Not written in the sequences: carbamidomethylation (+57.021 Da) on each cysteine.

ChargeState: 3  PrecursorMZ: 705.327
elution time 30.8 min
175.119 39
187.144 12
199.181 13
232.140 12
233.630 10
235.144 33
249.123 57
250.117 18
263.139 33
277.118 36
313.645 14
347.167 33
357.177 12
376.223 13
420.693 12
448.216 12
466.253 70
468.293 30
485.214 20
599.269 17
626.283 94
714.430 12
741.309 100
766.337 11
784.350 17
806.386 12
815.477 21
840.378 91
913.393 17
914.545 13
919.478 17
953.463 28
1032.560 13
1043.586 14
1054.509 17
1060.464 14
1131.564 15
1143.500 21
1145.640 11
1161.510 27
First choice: FETDKYEFTIVDCPGHR 99%
Mods: only the fixed ones
Formula: C94H136N24O30S
Bonds covered: 10 of 16
Protein: Elongation factor 1-alpha (tuf, O27132)
Location: 70-86
Organism: Methanothermobacter thermautotrophicus
Labelled peaks: y6 at 741.309; y5 at 626.283; y7 at 840.378; y4 at 466.253; a2 at 249.123; y1 at 175.119; b2 at 277.118; y8 at 953.463; b9 at 1161.510; b9-H2O at 1143.500; b6 at 784.350; y9 at 1054.509; b7 at 913.393; y5 2+ at 313.645; b8 at 1060.464; y7 2+ at 420.693; b6-H2O at 766.337; y4 2+ at 233.630

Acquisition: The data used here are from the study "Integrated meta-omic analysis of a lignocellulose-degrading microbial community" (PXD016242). Experimental condition: organism: SEM1b microbial consortium (Ruminiclostridium thermocellum, Coprothermobacter proteolyticus, Methanothermobacter thermautotrophicus and others); material: cells from culture; medium: spruce cellulose medium; time: 23 h. Proteins were subjected to digestion with trypsin. Spectra were acquired by HCD fragmentation; the instrument was Q Exactive.